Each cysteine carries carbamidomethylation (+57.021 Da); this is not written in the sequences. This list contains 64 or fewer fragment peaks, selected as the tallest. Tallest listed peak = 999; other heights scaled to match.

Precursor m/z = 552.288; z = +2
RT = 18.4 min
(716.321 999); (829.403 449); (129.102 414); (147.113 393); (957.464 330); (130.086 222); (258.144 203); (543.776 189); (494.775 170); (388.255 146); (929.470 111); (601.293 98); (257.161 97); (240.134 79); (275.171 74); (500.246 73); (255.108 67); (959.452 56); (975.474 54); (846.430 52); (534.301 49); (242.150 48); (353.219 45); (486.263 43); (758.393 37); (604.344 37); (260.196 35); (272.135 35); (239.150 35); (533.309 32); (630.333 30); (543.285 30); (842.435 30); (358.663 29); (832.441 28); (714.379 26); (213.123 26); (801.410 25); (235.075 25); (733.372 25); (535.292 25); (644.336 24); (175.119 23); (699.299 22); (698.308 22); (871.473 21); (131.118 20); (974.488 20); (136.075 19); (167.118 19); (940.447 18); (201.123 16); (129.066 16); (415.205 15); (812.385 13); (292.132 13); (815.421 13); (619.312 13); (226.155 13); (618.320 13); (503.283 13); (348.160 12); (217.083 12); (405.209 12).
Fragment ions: 129.102 -> y(1)-H2O | 130.086 -> y(1)-NH3 | 147.113 -> y(1) | 217.083 -> internal TD | 242.150 -> internal LQ | 255.108 -> b(2)-NH3 | 257.161 -> y(2)-H2O | 258.144 -> y(2)-NH3 | 272.135 -> b(2) | 275.171 -> y(2) | 358.663 -> b(6) 2+ | 388.255 -> y(3) | 415.205 -> b(7) 2+ | 486.263 -> internal RVET | 494.775 -> y(8) 2+ | 500.246 -> b(4) | 503.283 -> y(4) | 543.285 -> prec-H2O 2+ | 543.776 -> prec-NH3 2+ | 601.293 -> b(5) | 698.308 -> b(6)-H2O | 699.299 -> b(6)-NH3 | 716.321 -> b(6) | 733.372 -> y(6) | 801.410 -> a(7) | 812.385 -> b(7)-NH3 | 815.421 -> y(7)-NH3 | 829.403 -> b(7) | 832.441 -> y(7) | 929.470 -> a(8) | 957.464 -> b(8)
First choice: DRVETDLQK - 99%
PTMs: none; Formula: C45H78N14O18; Cleavages seen: 8 of 8; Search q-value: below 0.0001; Protein match: Complement C4B (Chido/Rodgers blood group) (LOC127366977, A0A8C4ES51); Residues the ladder does not order: none
Probable second peptide in the scan: M[+15.9949]SLQNNGVAR (2+), giving 175.119 -> y(1) | 235.075 -> b(2) | 348.160 -> b(3) | 630.333 -> y(6) | 758.393 -> y(7) | 871.473 -> y(8)

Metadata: The sample originates from Dicentrarchus labrax. Conditions of this sample: material: blood serum. Enzyme used for proteolysis: trypsin. Instrument for these spectra: Orbitrap Exploris 480.